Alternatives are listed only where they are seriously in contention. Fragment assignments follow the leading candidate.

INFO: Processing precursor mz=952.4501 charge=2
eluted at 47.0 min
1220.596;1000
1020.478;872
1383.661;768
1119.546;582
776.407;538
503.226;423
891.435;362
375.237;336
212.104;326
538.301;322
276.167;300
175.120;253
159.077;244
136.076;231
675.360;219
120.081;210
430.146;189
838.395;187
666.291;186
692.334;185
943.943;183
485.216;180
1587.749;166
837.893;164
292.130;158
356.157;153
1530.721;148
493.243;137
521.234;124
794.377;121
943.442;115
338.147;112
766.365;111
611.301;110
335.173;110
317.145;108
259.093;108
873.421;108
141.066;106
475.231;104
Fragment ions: [(175.120, "y1"), (276.167, "y2"), (375.237, "y3"), (538.301, "y4"), (675.360, "y5"), (776.407, "y6"), (891.435, "y7"), (1020.478, "y8"), (1119.546, "y9"), (1220.596, "y10"), (1383.661, "y11"), (692.334, "y11^2"), (1530.721, "y12"), (1587.749, "y13"), (794.377, "y13^2"), (837.893, "y14^2"), (873.421, "y15^2"), (159.077, "b2"), (317.145, "b4"), (521.234, "b6"), (141.066, "b2-18"), (212.104, "b3-18"), (356.157, "b5-18"), (503.226, "b6-18"), (666.291, "b7-18"), (493.243, "a6"), (943.442, "parent-18^2"), (943.943, "parent-17^2"), (292.130, "internal-SGF"), (120.081, "Imm-F"), (136.076, "Imm-Y"), (838.395, "y14^2 13C")]
First choice: GTASGFYTVEDTHYVTR, probability 0.99
Chemical formula: C84H122N22O29
Neutral mass: 1902.886 Da
Order taken from the database: G1-T2

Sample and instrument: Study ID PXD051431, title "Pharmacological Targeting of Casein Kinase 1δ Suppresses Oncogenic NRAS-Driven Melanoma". Organism of origin: Homo sapiens. Recorded for this sample: strain: SK-MEL-103; material: cells; treatment: bait: FLAG-S-NRAS Q61R; extract: tandem affinity purification (anti-FLAG then S-protein). Enzymatic digestion was performed using trypsin. MS2 spectra: HCD, acquired on Q Exactive.